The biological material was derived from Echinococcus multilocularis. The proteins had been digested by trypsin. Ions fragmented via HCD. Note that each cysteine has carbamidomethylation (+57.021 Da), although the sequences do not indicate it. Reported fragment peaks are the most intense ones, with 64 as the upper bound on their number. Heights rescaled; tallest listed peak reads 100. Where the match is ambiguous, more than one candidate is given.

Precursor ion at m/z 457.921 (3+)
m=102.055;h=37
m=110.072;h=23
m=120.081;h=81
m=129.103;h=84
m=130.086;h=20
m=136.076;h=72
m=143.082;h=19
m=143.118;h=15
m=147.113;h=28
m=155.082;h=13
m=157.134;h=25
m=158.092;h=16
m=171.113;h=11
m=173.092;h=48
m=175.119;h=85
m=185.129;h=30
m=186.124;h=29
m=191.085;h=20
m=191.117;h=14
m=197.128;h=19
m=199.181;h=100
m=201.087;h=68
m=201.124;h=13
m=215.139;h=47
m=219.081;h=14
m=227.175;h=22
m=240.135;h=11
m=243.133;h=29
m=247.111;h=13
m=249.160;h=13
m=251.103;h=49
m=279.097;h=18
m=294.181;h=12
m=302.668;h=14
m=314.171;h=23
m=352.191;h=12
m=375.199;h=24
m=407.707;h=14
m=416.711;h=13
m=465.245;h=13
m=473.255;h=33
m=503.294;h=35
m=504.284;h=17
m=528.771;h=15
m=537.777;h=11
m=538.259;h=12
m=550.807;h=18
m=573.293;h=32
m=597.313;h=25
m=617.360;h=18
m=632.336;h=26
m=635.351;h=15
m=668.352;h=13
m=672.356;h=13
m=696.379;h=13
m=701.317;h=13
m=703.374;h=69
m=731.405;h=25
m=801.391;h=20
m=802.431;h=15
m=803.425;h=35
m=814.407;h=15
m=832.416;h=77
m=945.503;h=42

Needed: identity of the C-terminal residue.
Arginine, R.

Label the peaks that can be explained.
y1 (175.119), y3 (375.199), y4 (503.294), y5 (632.336), y6 (703.374), y6^2 (352.191), y7 (832.416), y7^2 (416.711), y8 (945.503), y8^2 (473.255), y9^2 (537.777), y10^2 (573.293), b2 (227.175), y1-17 (158.092), y7-18 (814.407), y7-18^2 (407.707), y9-18^2 (528.771), a2 (199.181), internal LAE (314.171), imm. E (102.055)

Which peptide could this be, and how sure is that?
LLAEIEAEKAER [99%]

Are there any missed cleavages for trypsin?
Missed after K9; count 1.

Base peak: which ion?
Assignment for m/z 199.181: a2, i.e. the first 2 residues (LL), charge 1+, minus CO.

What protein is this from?
UBX domain containing protein 1 (EmuJ_000806500, A0A068YDU4), residues 175 to 186.